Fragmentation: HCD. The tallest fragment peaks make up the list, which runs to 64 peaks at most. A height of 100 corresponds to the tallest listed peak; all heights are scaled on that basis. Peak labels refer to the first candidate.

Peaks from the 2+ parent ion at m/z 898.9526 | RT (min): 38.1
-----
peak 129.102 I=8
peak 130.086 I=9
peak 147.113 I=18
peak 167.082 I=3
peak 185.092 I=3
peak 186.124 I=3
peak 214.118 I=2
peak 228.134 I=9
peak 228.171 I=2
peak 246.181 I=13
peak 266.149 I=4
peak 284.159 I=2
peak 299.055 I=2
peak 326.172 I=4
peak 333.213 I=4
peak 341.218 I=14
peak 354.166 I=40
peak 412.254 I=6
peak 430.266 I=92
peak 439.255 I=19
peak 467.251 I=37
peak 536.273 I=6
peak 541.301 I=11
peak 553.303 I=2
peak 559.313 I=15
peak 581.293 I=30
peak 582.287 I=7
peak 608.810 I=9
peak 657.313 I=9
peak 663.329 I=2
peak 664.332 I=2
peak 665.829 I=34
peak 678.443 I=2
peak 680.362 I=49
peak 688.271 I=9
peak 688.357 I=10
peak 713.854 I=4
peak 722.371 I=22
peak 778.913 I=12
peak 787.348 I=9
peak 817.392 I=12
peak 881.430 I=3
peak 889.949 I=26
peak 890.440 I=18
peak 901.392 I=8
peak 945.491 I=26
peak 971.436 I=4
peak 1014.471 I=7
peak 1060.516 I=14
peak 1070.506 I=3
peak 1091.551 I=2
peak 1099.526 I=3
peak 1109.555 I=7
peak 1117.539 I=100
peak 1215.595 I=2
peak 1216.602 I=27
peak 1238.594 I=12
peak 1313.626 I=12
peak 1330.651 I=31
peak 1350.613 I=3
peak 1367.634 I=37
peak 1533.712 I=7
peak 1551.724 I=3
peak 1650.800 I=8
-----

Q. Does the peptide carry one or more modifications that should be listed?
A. Yes - cyclisation to pyroglutamate on the N-terminus.

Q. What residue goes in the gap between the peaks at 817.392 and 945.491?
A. That is a gap of 128.099, so it matches lysine (K) (residue mass 128.095).

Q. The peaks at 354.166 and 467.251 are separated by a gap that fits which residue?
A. Delta = 113.085; match: leucine or isoleucine (L/I) (residue mass 113.084).

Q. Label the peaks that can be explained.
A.
y10 1117.539
y4 430.266
b6 680.362
b3 354.166
b12 1367.634
b4 467.251
y12²⁺ 665.829
y12 1330.651
b5 581.293
y11 1216.602
precursor-H2O²⁺ 889.949
y8 945.491
y13²⁺ 722.371
a4 439.255
precursor-NH3²⁺ 890.440
y1 147.113
y5 559.313
int(LLN) 341.218
y9 1060.516
y2 246.181
y7 817.392
y14²⁺ 778.913
b11 1238.594
y12-NH3 1313.626
y5-H2O 541.301
y6 688.357
y11²⁺ 608.810
y1-NH3 130.086
y12-NH3²⁺ 657.313
int(LN) 228.134
y1-H2O 129.102
b15 1650.800
b14-H2O 1533.712
b10 1109.555
y4-H2O 412.254
int(PSV-H2O) 266.149
y13-NH3²⁺ 713.854
a3 326.172
y3 333.213
int(NV-CO) 186.124
y10-H2O 1099.526
b14 1551.724
int(PS) 185.092
int(PS-H2O) 167.082
b12-NH3 1350.613
int(PSV) 284.159
y2-H2O 228.171
int(NV) 214.118

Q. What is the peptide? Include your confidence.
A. (pyro)-QELLNVGDKEEEPSVK - firm, 99%

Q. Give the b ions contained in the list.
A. b3, b4, b5, b6, b10, b11, b12, b14 and b15.

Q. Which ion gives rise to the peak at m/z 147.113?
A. The identity of the m/z 147.113 peak is y1: the last residue (K), charge 1+.

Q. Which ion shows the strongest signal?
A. Assignment for m/z 1117.539: y10, i.e. the last 10 residues (GDKEEEPSVK), charge 1+.